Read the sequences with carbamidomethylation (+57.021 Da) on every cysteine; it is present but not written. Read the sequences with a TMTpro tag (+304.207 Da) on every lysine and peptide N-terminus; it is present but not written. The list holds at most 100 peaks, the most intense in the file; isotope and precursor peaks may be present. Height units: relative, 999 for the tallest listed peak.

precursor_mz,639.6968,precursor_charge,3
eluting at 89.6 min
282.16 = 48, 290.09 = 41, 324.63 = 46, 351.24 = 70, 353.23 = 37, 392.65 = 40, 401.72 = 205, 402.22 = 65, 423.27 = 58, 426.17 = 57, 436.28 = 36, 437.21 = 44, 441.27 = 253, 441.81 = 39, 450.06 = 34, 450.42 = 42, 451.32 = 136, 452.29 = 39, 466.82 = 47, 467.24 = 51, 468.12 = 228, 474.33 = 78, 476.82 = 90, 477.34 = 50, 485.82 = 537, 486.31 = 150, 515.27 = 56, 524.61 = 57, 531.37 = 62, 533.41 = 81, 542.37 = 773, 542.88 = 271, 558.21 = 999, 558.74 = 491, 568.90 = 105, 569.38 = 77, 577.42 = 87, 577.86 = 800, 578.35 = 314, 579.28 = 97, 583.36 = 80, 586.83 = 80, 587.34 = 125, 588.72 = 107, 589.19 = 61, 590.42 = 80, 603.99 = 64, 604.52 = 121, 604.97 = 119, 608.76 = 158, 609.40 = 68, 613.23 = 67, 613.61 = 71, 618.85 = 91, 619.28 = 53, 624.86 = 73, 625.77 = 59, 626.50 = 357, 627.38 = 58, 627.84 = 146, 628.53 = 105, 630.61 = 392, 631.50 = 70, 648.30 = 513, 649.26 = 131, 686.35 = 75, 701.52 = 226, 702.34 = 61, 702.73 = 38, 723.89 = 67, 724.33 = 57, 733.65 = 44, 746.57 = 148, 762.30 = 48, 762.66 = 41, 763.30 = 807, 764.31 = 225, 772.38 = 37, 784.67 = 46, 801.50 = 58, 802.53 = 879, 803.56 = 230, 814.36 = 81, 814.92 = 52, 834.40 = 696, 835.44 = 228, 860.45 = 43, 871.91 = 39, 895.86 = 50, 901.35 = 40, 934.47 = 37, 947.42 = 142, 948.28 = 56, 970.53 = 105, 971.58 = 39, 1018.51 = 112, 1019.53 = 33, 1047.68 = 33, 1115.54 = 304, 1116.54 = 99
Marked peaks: y2 = 290.09, y3 = 437.21, y8(2+) = 474.33, b7-18(2+) = 476.82, b7(2+) = 485.82, b2 = 531.37, b8-18(2+) = 533.41, b8(2+) = 542.37, y10(2+) = 558.21, b9-18(2+) = 568.90, b9(2+) = 577.86, y11(2+) = 608.76, b10-18(2+) = 626.50, y5 = 648.30, y5+i = 649.26, b4 = 701.52, b4+i = 702.34, y6 = 763.30, y6+i = 764.31, b5 = 802.53, b5+i = 803.56, b13(2+) = 814.36, y7 = 834.40, y7+i = 835.44, y8 = 947.42, y8+i = 948.28, b7 = 970.53, b7+i = 971.58, y9 = 1018.51, y9+i = 1019.53, y10 = 1115.54, y10+i = 1116.54
Candidate: LLVATPALADPNFDR
Reliability: 99%
Elemental formula: C81[13C]7H142N20[15N]2O25 | Calculated mass: 1916.0692 Da | Precursor error: -0.3 ppm | Matched intensity: 59% | Bonds covered: 10 of 14 | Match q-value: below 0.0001

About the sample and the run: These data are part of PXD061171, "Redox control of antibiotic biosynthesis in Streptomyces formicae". Species sampled: Streptomyces formicae. Recorded for this sample: material: whole-cell biomass; medium: SFM agar; time: 5 days growth. The sample was digested using trypsin. Precursors were fragmented using CID; instrument: Orbitrap Eclipse. Expect fragment mass errors of up to 0.5 m/z.